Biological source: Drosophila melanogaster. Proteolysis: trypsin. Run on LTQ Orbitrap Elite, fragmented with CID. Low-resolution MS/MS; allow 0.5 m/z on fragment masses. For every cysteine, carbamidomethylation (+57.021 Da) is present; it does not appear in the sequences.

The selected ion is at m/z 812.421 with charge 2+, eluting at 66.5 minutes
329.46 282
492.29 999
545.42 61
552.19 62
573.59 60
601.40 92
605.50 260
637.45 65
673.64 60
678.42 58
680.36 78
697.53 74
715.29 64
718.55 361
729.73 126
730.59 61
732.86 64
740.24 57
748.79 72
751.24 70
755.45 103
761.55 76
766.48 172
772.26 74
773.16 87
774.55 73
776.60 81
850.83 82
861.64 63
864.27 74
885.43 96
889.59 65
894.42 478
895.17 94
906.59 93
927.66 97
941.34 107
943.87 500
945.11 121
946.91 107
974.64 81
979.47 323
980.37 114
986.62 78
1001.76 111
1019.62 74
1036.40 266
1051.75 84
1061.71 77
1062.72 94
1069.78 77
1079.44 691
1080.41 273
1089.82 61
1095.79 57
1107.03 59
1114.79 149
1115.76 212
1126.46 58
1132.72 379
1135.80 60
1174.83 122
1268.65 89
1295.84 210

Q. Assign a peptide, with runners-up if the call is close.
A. NTFSLDEVLLYPGR
How sure: very high, 99%
Other possibilities: none close

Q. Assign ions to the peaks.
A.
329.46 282 y_3
492.29 999 y_4
545.42 61 b_5-H2O
552.19 62 unknown
573.59 60 unknown
601.40 92 unknown
605.50 260 y_5
637.45 65 unknown
673.64 60 unknown
678.42 58 b_6
680.36 78 unknown
697.53 74 unknown
715.29 64 unknown
718.55 361 y_6
729.73 126 unknown
730.59 61 unknown
732.86 64 unknown
740.24 57 unknown
748.79 72 unknown
751.24 70 unknown
755.45 103 unknown
761.55 76 unknown
766.48 172 unknown
772.26 74 unknown
773.16 87 unknown
774.55 73 unknown
776.60 81 unknown
850.83 82 unknown
861.64 63 unknown
864.27 74 unknown
885.43 96 unknown
889.59 65 b_8-NH3
894.42 478 unknown
895.17 94 unknown
906.59 93 b_8
927.66 97 unknown
941.34 107 unknown
943.87 500 unknown
945.11 121 unknown
946.91 107 unknown
974.64 81 unknown
979.47 323 unknown
980.37 114 unknown
986.62 78 unknown
1001.76 111 unknown
1019.62 74 b_9
1036.40 266 unknown
1051.75 84 unknown
1061.71 77 y_9
1062.72 94 unknown
1069.78 77 unknown
1079.44 691 unknown
1080.41 273 unknown
1089.82 61 unknown
1095.79 57 unknown
1107.03 59 unknown
1114.79 149 b_10-H2O
1115.76 212 b_10-NH3
1126.46 58 unknown
1132.72 379 b_10
1135.80 60 unknown
1174.83 122 y_10
1268.65 89 unknown
1295.84 210 b_11